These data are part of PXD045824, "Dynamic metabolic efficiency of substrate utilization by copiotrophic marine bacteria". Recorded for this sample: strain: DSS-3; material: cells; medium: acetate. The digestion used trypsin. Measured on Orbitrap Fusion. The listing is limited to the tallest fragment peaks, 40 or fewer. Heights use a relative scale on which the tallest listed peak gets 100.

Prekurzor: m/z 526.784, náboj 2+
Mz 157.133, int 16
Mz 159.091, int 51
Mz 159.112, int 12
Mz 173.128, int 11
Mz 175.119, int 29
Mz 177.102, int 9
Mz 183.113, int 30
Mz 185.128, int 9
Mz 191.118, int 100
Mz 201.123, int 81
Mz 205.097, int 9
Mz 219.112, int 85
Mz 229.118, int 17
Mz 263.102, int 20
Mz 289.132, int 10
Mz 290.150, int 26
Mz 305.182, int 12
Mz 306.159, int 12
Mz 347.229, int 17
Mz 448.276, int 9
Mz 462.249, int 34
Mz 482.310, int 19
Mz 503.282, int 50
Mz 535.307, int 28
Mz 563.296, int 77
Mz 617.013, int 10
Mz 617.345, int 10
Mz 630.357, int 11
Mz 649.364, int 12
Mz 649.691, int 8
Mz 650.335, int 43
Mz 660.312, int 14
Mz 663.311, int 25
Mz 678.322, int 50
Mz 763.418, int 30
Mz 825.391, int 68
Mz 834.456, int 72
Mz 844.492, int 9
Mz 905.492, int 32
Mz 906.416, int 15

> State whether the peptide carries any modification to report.
No reportable modification.

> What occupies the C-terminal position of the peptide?
K = lysine.

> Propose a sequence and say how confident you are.
FAALDSTSLK, probability 99%

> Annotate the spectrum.
191.118,a2
219.112,b2
290.150,b3
347.229,y3
448.276,y4
535.307,y5
650.335,y6
763.418,y7
834.456,y8
905.492,y9
Apparently also in the isolation window: EVFDTGVMR (2+, m/z 527.26): y1 175.119, b2 229.118, y2 306.159, y4 462.249, y5 563.296, y6 678.322, y7 825.391